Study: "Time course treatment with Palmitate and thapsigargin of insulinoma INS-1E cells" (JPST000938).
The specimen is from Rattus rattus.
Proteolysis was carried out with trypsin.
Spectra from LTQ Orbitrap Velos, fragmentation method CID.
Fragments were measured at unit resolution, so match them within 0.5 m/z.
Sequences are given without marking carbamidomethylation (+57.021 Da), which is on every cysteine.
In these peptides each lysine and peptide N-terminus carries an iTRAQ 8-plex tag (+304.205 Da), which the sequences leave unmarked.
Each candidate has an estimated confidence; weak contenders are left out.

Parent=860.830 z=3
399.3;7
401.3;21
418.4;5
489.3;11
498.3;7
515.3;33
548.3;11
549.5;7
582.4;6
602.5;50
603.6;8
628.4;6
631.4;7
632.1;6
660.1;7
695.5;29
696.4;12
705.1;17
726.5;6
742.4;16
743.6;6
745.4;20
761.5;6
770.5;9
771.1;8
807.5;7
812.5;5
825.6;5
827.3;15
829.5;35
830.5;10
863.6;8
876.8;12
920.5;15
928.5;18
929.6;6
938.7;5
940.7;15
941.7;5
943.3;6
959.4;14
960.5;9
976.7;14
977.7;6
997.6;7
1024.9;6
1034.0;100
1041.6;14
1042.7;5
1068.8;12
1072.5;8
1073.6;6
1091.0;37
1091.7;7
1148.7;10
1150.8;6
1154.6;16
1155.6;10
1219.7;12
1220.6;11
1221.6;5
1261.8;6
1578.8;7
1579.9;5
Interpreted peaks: 401.3 = y3 | 418.4 = b1 | 489.3 = b2 | 498.3 = y4-NH3 | 515.3 = y4 | 602.5 = b3 | 603.6 = b3+i | 628.4 = y5 | 705.1 = b13-H2O(2+) | 742.4 = y6 | 743.6 = y6+i | 761.5 = b14-H2O(2+) | 770.5 = b14(2+) | 827.3 = b15(2+) | 829.5 = y7 | 830.5 = y7+i | 876.8 = b16(2+) | 920.5 = b17(2+) | 928.5 = y8 | 929.6 = y8+i | 940.7 = b7 | 997.6 = b8 | 1034.0 = b19(2+) | 1041.6 = y9 | 1042.7 = y9+i | 1068.8 = b9 | 1091.0 = b20(2+) | 1154.6 = y10 | 1155.6 = y10+i
Proposed sequence: IAIPGLAGAGN[Deamidated]SVLLVSNLNPER, probability 0.90
Chemical formula: C107[13C]7H194N31[15N]O35
Matched intensity: 64%
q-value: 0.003
From protein: Polypyrimidine tract-binding protein 1 (Ptbp1, Q00438)
Location: 351-373
Neutral mass: 2579.468 Da